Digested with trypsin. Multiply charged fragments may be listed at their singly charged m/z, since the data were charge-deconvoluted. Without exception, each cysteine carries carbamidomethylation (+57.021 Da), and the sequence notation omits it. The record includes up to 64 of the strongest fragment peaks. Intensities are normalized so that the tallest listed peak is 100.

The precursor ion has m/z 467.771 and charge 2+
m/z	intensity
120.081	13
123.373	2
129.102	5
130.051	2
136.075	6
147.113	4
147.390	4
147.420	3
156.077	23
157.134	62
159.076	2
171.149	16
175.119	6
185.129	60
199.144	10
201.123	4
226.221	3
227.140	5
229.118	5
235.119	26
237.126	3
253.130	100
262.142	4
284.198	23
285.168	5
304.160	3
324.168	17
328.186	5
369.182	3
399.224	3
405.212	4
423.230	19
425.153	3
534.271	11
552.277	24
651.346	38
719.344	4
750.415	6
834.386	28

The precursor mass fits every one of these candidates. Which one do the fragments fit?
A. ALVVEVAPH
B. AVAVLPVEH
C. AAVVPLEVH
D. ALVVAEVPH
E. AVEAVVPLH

A, i.e. ALVVEVAPH.

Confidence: 0.99
Fragment ions: 253.130 (y2); 157.134 (a2); 185.129 (b2); 651.346 (y6); 235.119 (y2-H2O); 552.277 (y5); 156.077 (y1); 284.198 (b3); 423.230 (y4); 324.168 (y3); 171.149 (internal VV-CO); 534.271 (y5-H2O); 199.144 (internal VV); 750.415 (y7); 328.186 (internal VVE); 229.118 (internal VE); 201.123 (internal VE-CO); 399.224 (internal VEVA)